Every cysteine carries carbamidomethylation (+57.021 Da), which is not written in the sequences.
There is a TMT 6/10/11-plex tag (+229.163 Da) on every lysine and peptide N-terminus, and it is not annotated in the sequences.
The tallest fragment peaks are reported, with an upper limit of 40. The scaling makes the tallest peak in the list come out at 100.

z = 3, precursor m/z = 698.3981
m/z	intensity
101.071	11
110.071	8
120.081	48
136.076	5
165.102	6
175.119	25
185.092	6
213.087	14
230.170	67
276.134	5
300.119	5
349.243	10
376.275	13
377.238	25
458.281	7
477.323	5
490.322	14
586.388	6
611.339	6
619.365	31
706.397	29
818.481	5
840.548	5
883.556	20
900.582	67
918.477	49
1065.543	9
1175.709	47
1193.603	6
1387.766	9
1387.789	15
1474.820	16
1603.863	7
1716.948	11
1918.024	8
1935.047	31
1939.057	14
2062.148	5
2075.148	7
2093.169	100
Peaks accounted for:
2093.169	parent
900.582	y6
230.170	tag ion
918.477	b6
120.081	Imm-F
1175.709	y8
619.365	b3
706.397	b4
377.238	b1
175.119	y1
883.556	y6-NH3
1474.820	y11
1387.789	y10
490.322	b2
213.087	internal-PD
1716.948	y13
101.071	Imm-Q
349.243	a1
1065.543	b7
1603.863	y12
1193.603	b8
586.388	y3-NH3
185.092	internal-SP
300.119	internal-SPD
276.134	internal-FQ
Proposed peptide: FLESPDFQPSIAKR, 0.99
Monoisotopic mass: 2092.1723 Da | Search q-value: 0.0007 | Taxon: Homo sapiens | Order not fixed by the main ion series: P5-D6, P9-K13

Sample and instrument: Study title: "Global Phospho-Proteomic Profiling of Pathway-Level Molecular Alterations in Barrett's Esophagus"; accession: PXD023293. The sample is from Homo sapiens. Enzymatic digestion was performed using trypsin. Instrument: Q Exactive HF-X. The software merged each recognised isotope cluster into one peak at charge 1.